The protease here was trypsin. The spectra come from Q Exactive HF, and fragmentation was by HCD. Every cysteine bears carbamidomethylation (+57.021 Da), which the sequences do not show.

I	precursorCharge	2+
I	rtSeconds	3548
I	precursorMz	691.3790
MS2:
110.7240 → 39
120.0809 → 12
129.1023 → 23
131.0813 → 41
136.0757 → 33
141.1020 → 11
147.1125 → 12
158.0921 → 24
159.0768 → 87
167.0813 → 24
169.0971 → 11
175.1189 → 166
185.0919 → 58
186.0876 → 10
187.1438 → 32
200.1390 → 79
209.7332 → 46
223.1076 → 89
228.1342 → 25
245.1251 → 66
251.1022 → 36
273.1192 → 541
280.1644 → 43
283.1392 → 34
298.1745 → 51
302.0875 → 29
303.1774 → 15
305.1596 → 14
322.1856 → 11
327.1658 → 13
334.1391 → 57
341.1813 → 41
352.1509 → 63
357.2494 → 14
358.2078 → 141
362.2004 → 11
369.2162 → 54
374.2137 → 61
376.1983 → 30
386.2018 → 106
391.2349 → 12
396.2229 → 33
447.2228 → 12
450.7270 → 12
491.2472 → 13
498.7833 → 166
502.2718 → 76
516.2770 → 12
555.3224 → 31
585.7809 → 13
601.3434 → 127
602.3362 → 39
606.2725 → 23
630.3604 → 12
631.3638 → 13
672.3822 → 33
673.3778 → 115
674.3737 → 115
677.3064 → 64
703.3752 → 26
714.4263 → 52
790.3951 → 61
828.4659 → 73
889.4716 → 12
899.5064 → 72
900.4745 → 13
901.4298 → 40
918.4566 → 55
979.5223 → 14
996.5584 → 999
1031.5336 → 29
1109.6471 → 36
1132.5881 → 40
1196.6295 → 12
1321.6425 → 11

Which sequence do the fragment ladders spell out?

The neutral mass calculated from the precursor m/z 691.3790 and charge 2+ is 1380.743 Da.

Series: y; read from: C-terminus; start: water plus a proton (19.018):
y1 175.1189: +156.1011 = R
y2 303.1774: +128.0585 = Q
y3 374.2137: +71.0363 = A
y4 502.2718: +128.0581 = Q
y5 601.3434: +99.0716 = V
y6 714.4263: +113.0829 = L/I
y7 828.4659: +114.0396 = N
y8 899.5064: +71.0405 = A
y9 996.5584: +97.0520 = P
y10 1109.6471: +113.0887 = L/I
Whole peptide (MH+) minus the last y ion: 272.10 = residues left unassigned

b series | from N-terminus | start H+ (1.007):
b2 159.0768: +158.0695 = tentatively A + S, or G + T, order unknown
b3 273.1192: +114.0424 = N
b4 386.2018: +113.0826 = L/I

Result: (158.0695 Da)NLPANLVQAQR, incomplete where a mass is shown. L stands for leucine or isoleucine, which have the same mass.

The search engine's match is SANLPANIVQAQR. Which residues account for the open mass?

SA accounts for the 158.0695 gap (calc. 158.069).
Whole peptide: calculated 1380.747 Da, measured 1380.743.

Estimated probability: 99%
Fragment matches:
- a2, 131.0813
- internal PA-CO, 141.1020
- y1-NH3, 158.0921
- b2, 159.0768
- internal PA, 169.0971
- y1, 175.1189
- internal AN, 186.0876
- internal NL-CO, 200.1390
- internal NL, 228.1342
- a3, 245.1251
- b3, 273.1192
- internal PAN, 283.1392
- y2, 303.1774
- a4, 358.2078
- y3, 374.2137
- b4, 386.2018
- internal ANLP, 396.2229
- y9^2, 498.7833
- y4, 502.2718
- y10^2, 555.3224
- y5, 601.3434
- y6, 714.4263
- y7, 828.4659
- y8, 899.5064
- y9-NH3, 979.5223
- y9, 996.5584
- y10, 1109.6471
Apparently also in the isolation window: SYTIQLADESQK, 2+, precursor 691.84. Ions: y1 147.1125, b2 251.1022, b3 352.1509, y3 362.2004, y4 491.2472, y5 606.2725, y6 677.3064, y7 790.3951, y8 918.4566, y9 1031.5336, y10 1132.5881